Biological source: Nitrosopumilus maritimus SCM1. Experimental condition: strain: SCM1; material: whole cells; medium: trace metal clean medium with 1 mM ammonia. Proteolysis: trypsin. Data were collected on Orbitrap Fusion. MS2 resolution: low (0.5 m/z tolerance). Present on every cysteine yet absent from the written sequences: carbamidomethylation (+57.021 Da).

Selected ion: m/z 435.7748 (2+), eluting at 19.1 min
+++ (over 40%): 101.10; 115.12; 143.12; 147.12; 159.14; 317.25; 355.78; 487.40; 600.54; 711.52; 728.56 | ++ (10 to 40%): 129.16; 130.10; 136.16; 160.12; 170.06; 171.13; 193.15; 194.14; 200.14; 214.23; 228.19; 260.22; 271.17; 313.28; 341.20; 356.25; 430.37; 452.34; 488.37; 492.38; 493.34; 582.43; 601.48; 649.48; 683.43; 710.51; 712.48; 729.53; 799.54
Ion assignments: 147.12 y1, 260.22 y2, 317.25 y3, 430.37 y4, 487.40 y5, 600.54 y6, 728.56 y7, 799.54 y8, 143.12 b2, 271.17 b3, 129.16 y1-H2O, 582.43 y6-H2O, 710.51 y7-H2O, 115.12 a2, 488.37 y5 iso1, 601.48 y6 iso1, 729.53 y7 iso1
Sequences that fit:
* AAQLGLGLK (secure, 99%)
PTMs: none | Chemical formula: C39H71N11O11 | Calculated monoisotopic mass: 869.5335 Da | Matched intensity: 51% | Bond coverage: 8 of 8 | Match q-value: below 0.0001 | Source protein: 3-hydroxybutyryl-CoA dehydrogenase (Nmar_1028, A9A3J2) | Location: 331-339 | Taxon: Nitrosopumilus maritimus | Observed mass: 869.535 Da